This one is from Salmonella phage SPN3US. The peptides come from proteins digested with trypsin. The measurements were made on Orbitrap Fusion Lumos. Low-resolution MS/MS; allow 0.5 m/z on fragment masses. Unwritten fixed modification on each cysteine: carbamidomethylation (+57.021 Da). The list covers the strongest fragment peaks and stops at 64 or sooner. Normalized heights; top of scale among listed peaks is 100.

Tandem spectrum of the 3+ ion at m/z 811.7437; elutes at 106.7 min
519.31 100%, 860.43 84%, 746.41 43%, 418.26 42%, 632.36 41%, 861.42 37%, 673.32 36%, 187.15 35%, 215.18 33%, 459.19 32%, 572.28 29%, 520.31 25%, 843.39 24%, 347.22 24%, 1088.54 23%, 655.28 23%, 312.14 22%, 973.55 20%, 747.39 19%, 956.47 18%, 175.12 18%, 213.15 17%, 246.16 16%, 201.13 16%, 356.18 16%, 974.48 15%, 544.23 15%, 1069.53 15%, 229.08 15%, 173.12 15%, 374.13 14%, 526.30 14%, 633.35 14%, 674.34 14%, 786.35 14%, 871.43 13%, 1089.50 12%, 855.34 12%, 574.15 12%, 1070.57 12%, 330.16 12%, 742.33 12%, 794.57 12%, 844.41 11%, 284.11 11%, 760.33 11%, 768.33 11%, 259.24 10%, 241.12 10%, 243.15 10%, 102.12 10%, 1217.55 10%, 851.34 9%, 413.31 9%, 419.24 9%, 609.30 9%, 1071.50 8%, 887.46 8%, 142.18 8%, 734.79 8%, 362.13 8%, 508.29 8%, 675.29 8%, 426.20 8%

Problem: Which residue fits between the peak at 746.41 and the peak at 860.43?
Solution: Subtraction gives 114.02, which matches the residue mass of asparagine (N) (114.04).

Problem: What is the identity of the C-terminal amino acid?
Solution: Arginine (R).

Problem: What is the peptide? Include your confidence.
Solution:
  LTPDVM(+15.99)LTSIEEDINNLTATAR: 99%

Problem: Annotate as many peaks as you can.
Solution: 175.12 (y1) | 187.15 (a2) | 215.18 (b2) | 246.16 (y2) | 284.11 (a3) | 312.14 (b3) | 330.16 (y3-NH3) | 347.22 (y3) | 418.26 (y4) | 419.24 (y4 13C) | 508.29 (b5-H2O) | 519.31 (y5) | 520.31 (y5 13C) | 526.30 (b5) | 609.30 (y11^2 or b11^2) | 632.36 (y6) | 633.35 (y6 13C) | 655.28 (b6-H2O) | 673.32 (b6 or b12^2) | 746.41 (y7) | 747.39 (y7 13C) | 786.35 (b7) | 843.39 (y8-NH3) | 860.43 (y8) | 861.42 (y8 13C) | 887.46 (b8) | 956.47 (b9-H2O or y9-NH3) | 973.55 (y9) | 1069.53 (b10-H2O) | 1088.54 (y10) | 1089.50 (y10 13C) | 1217.55 (y11)

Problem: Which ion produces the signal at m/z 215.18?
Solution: Ion b2 is the peak at m/z 215.18: the first 2 residues (LT), charge 1+.

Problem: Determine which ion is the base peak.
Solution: Ion y5 is the peak at m/z 519.31: the last 5 residues (TATAR), charge 1+.

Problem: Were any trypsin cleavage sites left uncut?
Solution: No missed cleavages.

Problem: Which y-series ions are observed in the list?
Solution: y1, y2, y3, y4, y5, y6, y7, y8, y9, y10 and y11.